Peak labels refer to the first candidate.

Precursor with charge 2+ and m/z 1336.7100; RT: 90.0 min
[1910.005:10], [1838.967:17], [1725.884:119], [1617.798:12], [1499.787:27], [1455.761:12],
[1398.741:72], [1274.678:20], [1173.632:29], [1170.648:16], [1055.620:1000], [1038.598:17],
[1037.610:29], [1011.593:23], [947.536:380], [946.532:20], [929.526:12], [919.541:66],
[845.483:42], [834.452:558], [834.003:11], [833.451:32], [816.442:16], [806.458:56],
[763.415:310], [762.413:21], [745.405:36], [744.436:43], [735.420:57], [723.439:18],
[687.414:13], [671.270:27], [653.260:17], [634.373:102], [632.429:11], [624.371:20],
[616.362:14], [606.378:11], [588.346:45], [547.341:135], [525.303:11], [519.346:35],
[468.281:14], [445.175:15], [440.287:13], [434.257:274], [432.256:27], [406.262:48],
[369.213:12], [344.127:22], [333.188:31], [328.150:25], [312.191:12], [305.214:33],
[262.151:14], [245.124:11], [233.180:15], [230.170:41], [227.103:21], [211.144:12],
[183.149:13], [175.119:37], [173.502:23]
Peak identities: 175.119 is y1 | 262.151 is y2 | 333.188 is y3 | 432.256 is y4 | 588.346 is y6 | 687.414 is y7 | 744.436 is y8 | 845.483 is y9 | 1055.620 is y11 | 1170.648 is y12 | 1398.741 is y14 | 1499.787 is y15 | 1725.884 is y17 | 1838.967 is y18 | 1910.005 is y19 | 434.257 is b1 | 547.341 is b2 | 634.373 is b3 | 763.415 is b4 | 834.452 is b5 | 947.536 is b6 | 1173.632 is b8 | 1274.678 is b9 | 1617.798 is b12 | 245.124 is y2-NH3 | 1037.610 is y11-H2O | 1038.598 is y11-NH3 | 616.362 is b3-H2O | 745.405 is b4-H2O | 816.442 is b5-H2O | 929.526 is b6-H2O | 406.262 is a1 | 519.346 is a2 | 606.378 is a3 | 735.420 is a4 | 806.458 is a5 | 919.541 is a6 | 183.149 is int(LP-CO) | 211.144 is int(LP) | 227.103 is int(PE) | 312.191 is int(PIT) | 328.150 is int(PET) | 344.127 is int(PMD) | 369.213 is int(PITG) | 445.175 is int(TPMD) | 468.281 is int(PITGV) | 525.303 is int(PITGVG) | 671.270 is int(PETPMD) | 305.214 is tag ion
Proposed sequence: (tmtpro)-ELSEALPETPMDPITGVGVVASR - very high, 99%
Formula: C110[13C]7H195N27[15N]2O39S
Calculated mass: 2671.4063 Da
Error: -0.3 ppm
Intensity explained: 93%
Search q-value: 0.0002
From protein: Multivesicular body subunit 12B (Mvb12b, A0ABK0L6V2)
Protein positions: 39-61
Residues the ladder does not order: P7-E8, P10-M11, P13-I14, G18-V19

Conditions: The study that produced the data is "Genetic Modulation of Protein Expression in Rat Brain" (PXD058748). The material is from Rattus norvegicus. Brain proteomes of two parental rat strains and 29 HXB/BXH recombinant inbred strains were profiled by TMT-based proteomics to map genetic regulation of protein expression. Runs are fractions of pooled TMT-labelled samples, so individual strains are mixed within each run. The sample: material: whole brain. The peptides result from digestion with trypsin. Tandem mass spectra were obtained on Orbitrap Fusion by means of HCD fragmentation.